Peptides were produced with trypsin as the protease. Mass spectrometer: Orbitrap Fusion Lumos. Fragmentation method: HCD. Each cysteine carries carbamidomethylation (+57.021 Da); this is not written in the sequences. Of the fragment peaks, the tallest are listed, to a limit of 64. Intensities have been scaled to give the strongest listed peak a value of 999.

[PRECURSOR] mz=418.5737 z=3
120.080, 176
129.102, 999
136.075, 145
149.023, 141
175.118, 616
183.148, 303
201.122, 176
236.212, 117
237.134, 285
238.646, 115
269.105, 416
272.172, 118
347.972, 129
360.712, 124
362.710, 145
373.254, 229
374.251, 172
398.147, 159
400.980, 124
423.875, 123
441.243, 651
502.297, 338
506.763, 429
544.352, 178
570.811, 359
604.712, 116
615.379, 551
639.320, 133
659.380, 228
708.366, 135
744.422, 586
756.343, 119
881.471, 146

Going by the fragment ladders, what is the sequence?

A precursor at m/z 418.5737 with charge 3+ means a neutral mass of 1252.699 Da.

y series | from C-terminus | start H2O + H+ (19.018):
y1 175.118: +156.100 = R
y3 373.254: +198.136 = a mass that would fit V + V
y4 502.297: +129.043 = E
y5 615.379: +113.082 = L/I
y6 744.422: +129.043 = E
y7 881.471: +137.049 = H
Subtract the last y ion from the whole peptide (MH+): 372.24 = a gap, left open

So far the sequence reads [gap 372.24]HELE[gap 198.136]R, with masses in place of the unread parts. L is written for L/I.

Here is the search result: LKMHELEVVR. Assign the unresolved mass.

- LKM: calculated 372.220, observed 372.24
- VV: calculated 198.137, observed 198.136
Whole peptide: calculated 1252.696 Da, measured 1252.699.

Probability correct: 99%
Peaks accounted for: 175.118 (y1+) | 269.105 (int(MH)) | 373.254 (y3+) | 398.147 (int(MHE)) | 441.243 (y7++) | 502.297 (y4+) | 506.763 (y8++) | 570.811 (y9++) | 615.379 (y5+) | 639.320 (b5+) | 744.422 (y6+) | 881.471 (y7+)